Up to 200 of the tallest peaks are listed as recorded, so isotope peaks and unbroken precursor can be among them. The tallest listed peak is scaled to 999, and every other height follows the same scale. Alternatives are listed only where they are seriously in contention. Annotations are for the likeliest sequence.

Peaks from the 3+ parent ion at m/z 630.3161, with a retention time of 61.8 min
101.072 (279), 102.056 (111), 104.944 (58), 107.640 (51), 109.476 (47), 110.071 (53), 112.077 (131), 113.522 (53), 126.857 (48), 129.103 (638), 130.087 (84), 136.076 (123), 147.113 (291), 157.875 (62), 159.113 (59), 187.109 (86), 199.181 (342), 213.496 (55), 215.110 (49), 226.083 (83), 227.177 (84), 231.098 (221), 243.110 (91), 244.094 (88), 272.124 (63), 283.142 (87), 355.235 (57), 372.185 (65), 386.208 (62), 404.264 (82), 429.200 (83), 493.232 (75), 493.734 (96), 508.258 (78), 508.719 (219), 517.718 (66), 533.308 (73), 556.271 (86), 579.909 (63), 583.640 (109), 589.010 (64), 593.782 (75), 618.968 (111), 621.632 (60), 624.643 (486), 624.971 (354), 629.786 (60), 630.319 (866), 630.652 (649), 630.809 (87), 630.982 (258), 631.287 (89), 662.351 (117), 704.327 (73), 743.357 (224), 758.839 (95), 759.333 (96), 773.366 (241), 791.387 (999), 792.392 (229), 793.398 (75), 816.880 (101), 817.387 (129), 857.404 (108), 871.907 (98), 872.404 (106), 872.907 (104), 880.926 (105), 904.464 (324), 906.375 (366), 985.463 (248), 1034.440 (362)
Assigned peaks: 147.113 -> y1 +K | 404.264 -> y3 +RT | 533.308 -> y4 +E | 662.351 -> y5 +E | 791.387 -> y6 +E | 904.464 -> y7 +I | 816.880 -> y13^2 | 880.926 -> y14^2 +Q | 372.185 -> b3 +KQD | 743.357 -> b6 +EEI | 857.404 -> b7 +N | 429.200 -> b7^2 | 985.463 -> b8 +Q | 493.232 -> b8^2 | 871.907 -> b14^2 | 129.103 -> y1-18 | 130.087 -> y1-17 | 773.366 -> y6-18 | 508.258 -> y8-17^2 | 624.643 -> p-17^3 | 243.110 -> internal-NQ | 244.094 -> internal-QD | 101.072 -> imm(Q) | 102.056 -> imm(E) | 792.392 -> y6 M+1 | 793.398 -> y6 M+2 | 817.387 -> y13^2 M+1 | 872.404 -> b14^2 M+1 | 872.907 -> b14^2 M+2
Leading candidate: KQDEEINQIEEERTK
Chance of being right: 99%
Mods: none | Formula: C77H129N23O32 | Bonds covered: 11 of 14 | Protein: SH2 domain-containing protein 4A (SH2D4A, Q9H788) | Stretches of unproven order: E4-I6, R13-T14

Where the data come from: In terms of species, the sample is from Homo sapiens. Sample details: material: colorectal tissue, microdissected cells (FFPE); clinical group: adenoma. enzyme=trypsin. The fragmentation method was HCD.